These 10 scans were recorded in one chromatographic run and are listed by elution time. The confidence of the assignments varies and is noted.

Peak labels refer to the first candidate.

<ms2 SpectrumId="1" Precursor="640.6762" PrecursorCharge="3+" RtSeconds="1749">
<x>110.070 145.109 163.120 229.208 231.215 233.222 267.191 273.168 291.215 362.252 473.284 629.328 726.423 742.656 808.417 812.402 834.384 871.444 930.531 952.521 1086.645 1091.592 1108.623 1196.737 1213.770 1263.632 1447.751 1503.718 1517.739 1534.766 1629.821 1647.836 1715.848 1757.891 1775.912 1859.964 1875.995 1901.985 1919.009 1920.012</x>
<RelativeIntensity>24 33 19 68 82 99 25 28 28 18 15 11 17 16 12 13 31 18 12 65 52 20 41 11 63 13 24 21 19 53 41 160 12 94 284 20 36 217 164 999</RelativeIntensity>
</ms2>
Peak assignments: 110.070 imm H, 145.109 intact tag, 273.168 b(1), 291.215 y(1), 362.252 y(2), 473.284 b(3), 812.402 b(6), 952.521 y(7), 1091.592 y(8)-NH3, 1108.623 y(8), 1447.751 y(11), 1517.739 y(12)-NH3, 1534.766 y(12), 1629.821 b(13), 1920.012 p
Suggested sequence: (+144.10)-QLSHSDRPELTQAK(+144.10) + a sodium ion in place of a proton (+21.982 Da) (site open)
Match confidence: 90%
From protein: EtfA protein (etfA, A0AB74EAS9); Protein's organism: Neisseria gonorrhoeae

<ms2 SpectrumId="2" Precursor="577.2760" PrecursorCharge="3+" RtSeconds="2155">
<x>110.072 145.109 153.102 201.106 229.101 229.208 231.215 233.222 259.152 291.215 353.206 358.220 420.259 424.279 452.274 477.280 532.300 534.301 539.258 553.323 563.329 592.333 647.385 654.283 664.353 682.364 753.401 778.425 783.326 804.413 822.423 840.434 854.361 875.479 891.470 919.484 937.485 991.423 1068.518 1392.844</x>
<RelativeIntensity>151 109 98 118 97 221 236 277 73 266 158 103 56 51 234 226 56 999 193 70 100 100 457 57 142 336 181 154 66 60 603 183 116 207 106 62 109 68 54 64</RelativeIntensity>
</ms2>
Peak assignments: 110.072 imm H, 145.109 intact tag, 259.152 b(1), 358.220 b(2), 539.258 y(5), 592.333 b(4), 654.283 y(6), 783.326 y(7), 854.361 y(8), 991.423 y(9)
Suggested sequence: (+144.10)-NVPHFHAQ(+0.98)DGSGYR
Match confidence: 90%
Cleavages seen: 8 of 13

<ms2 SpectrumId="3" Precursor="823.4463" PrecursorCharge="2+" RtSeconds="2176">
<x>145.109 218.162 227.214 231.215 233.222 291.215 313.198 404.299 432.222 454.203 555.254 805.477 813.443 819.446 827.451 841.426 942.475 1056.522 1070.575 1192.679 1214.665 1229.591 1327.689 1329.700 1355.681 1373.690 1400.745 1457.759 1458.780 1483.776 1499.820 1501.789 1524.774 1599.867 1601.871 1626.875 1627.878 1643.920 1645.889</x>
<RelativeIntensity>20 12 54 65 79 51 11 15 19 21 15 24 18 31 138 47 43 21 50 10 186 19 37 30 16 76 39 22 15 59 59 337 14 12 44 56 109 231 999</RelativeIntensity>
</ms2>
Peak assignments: 145.109 intact tag, 218.162 a(1), 291.215 y(1), 404.299 y(2), 432.222 b(3), 805.477 y(5), 841.426 b(5), 942.475 y(6), 1056.522 b(7), 1214.665 y(7), 1327.689 a(9), 1329.700 y(8), 1355.681 b(9), 1400.745 y(9), 1645.889 p
Suggested sequence: (+144.10)-TADK(+144.10)DSQWLK(+144.10) + a sodium ion in place of a proton (+21.982 Da) (site open)
Match confidence: 90%
From protein: Lipoprotein (gna1946, Q9K360); Protein's organism: Neisseria gonorrhoeae

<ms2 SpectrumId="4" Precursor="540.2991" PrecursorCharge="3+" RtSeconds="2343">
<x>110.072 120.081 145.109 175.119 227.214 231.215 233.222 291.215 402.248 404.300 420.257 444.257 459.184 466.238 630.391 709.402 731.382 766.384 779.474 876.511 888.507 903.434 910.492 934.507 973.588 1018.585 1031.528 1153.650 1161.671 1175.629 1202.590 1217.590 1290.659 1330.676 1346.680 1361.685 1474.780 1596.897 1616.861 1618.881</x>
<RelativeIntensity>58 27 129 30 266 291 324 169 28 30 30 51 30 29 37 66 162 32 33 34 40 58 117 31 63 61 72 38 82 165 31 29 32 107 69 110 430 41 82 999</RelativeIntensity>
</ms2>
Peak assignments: 120.081 imm F, 145.109 intact tag, 291.215 y(1), 402.248 y(2)-H2O, 420.257 y(2), 444.257 b(3), 709.402 y(5), 903.434 y(7), 910.492 b(6), 1175.629 y(8), 1290.659 y(9), 1361.685 y(10), 1618.881 p
Suggested sequence: (+144.10)-LADK(+144.10)GDAAFEK(+144.10) + a sodium ion in place of a proton (+21.982 Da) (site open)
Match confidence: 90%

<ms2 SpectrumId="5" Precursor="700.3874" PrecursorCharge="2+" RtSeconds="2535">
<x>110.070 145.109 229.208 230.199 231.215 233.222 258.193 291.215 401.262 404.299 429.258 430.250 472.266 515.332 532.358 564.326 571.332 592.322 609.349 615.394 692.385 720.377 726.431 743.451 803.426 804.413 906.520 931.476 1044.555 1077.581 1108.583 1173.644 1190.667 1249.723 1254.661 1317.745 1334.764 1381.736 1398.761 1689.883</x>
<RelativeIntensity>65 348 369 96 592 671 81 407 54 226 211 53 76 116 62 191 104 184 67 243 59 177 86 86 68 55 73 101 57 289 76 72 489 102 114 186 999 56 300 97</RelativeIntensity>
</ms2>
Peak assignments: 145.109 intact tag, 230.199 a(1), 258.193 b(1), 291.215 y(1), 401.262 a(3), 404.299 y(2), 429.258 b(3), 515.332 y(3)-NH3, 532.358 y(3), 564.326 a(4), 592.322 b(4), 615.394 y(4)-CH4SO, 692.385 a(5), 720.377 b(5), 743.451 y(5)-CH4SO, 906.520 y(6)-CH4SO, 931.476 b(7)-CH4SO, 1044.555 b(8)-CH4SO, 1077.581 y(8)-CH4SO, 1398.761 p
Suggested sequence: (+144.10)-LGNYQM(+15.99)QLK(+144.10) picked at isotope +1
Match confidence: 99%
Cleavages seen: 7 of 8

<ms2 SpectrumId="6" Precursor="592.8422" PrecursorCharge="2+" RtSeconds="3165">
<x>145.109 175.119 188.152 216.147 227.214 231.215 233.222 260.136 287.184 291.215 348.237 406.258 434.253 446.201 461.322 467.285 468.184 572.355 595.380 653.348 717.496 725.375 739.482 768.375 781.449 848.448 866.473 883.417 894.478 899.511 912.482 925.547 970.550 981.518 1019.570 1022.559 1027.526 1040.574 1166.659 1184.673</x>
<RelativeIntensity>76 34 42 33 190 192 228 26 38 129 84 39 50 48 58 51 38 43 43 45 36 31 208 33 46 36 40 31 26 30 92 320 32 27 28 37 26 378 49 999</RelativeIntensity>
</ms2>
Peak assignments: nothing assigned
Suggested sequence: no peptide assigned

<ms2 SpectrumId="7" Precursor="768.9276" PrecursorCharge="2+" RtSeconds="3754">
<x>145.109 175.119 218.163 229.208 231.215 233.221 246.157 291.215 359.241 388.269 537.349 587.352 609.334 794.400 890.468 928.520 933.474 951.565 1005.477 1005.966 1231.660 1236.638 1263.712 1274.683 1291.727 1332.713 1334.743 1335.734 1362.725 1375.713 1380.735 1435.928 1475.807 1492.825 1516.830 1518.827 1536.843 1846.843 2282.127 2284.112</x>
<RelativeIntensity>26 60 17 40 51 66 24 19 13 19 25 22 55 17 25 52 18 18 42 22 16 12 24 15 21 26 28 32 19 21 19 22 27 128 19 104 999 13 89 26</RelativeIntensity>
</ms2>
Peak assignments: 145.109 intact tag, 175.119 y(1), 218.163 a(1), 246.157 b(1), 359.241 b(2), 609.334 b(4), 928.520 y(9), 1274.683 b(11)-NH3, 1334.743 a(12), 1362.725 b(12), 1536.843 p
Suggested sequence: (+144.10)-TLLDTVAVPNTAR, carrying a sodium ion in place of a proton (+21.982 Da) at an undetermined site
Match confidence: 40%

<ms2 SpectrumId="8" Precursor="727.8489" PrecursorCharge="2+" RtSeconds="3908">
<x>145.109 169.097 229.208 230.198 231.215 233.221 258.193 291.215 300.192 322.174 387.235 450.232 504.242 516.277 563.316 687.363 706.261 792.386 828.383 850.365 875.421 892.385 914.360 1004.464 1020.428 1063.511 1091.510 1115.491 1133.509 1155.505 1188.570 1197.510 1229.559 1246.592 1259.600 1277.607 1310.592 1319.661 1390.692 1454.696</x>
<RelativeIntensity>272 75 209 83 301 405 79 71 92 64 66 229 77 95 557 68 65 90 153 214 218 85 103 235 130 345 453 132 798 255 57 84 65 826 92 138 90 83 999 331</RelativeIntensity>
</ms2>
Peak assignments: nothing assigned
Suggested sequence: no confident match

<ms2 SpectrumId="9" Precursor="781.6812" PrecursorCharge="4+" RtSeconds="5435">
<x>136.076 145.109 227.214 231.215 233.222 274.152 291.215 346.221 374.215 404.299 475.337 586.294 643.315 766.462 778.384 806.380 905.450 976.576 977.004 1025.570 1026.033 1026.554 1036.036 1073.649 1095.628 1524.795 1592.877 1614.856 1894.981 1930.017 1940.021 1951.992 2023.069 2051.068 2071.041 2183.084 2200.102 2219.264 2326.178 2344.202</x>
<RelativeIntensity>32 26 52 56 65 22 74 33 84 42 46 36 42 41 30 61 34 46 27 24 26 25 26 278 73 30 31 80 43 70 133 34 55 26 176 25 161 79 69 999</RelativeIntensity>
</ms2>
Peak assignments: 136.076 imm Y, 145.109 intact tag, 291.215 y(1), 346.221 a(3), 374.215 b(3), 404.299 y(2), 475.337 y(3), 586.294 b(5), 643.315 b(6), 766.462 y(5), 778.384 a(7), 806.380 b(7), 905.450 b(8), 1026.033 b(17)++, 1073.649 y(8), 1524.795 b(12), 1894.981 b(15), 1951.992 b(16), 2023.069 a(17), 2051.068 b(17), 2219.264 y(17)
Suggested sequence: (+144.10)-TGAPDGYVPLK(+144.10)DLEQGVPPLYQAIK(+144.10) and a sodium ion in place of a proton (+21.982 Da), position not fixed by the fragments
Match confidence: 90%
From protein: peptidylprolyl isomerase (cbf2, A0A1D3HIX3); Protein's organism: Neisseria gonorrhoeae

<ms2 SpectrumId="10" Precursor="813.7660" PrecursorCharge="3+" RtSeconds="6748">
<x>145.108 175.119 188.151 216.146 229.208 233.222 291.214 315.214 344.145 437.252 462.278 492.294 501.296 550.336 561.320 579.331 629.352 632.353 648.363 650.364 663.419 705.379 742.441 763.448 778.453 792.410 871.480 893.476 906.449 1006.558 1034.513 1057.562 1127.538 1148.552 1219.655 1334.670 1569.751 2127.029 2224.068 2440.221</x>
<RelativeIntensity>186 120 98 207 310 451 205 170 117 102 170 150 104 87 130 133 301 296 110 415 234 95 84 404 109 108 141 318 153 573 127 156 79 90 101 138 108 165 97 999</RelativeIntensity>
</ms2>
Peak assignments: 145.108 intact tag, 175.119 y(1), 188.151 a(1), 216.146 b(1), 344.145 int(IDD), 437.252 y(3), 492.294 b(3), 550.336 y(4), 561.320 b(4)-H2O, 579.331 b(4), 632.353 b(5)-H2O, 650.364 b(5), 663.419 y(5), 763.448 b(6), 778.453 y(6), 893.476 y(7), 1006.558 y(8), 1334.670 b(12)
Suggested sequence: (+144.10)-ALYSALLNDN(+0.98)GGVIDDLIVYR
Match confidence: 75%
Other possibilities: (+144.10)-ALYSALLN(+0.98)DNGGVIDDLIVYR (10%)
From protein: Aminomethyltransferase (gcvT, A0AB38HKG6); Protein's organism: Neisseria gonorrhoeae

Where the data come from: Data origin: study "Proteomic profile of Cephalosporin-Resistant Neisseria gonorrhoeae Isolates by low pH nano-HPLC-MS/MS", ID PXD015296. Sample organism: Neisseria gonorrhoeae. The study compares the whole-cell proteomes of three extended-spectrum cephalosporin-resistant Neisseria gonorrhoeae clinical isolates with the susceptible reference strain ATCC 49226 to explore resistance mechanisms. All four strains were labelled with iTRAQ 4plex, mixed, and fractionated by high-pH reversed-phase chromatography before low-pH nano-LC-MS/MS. Experimental condition: material: cells; medium: GC agar; time: 20 h growth; extract: whole-cell lysate, tryptic peptides; itraq channels: reference strain ATCC 49226 (114) and three cephalosporin-resistant clinical isolates (115, 116, 117). The protease used was trypsin. Instrument: Q Exactive.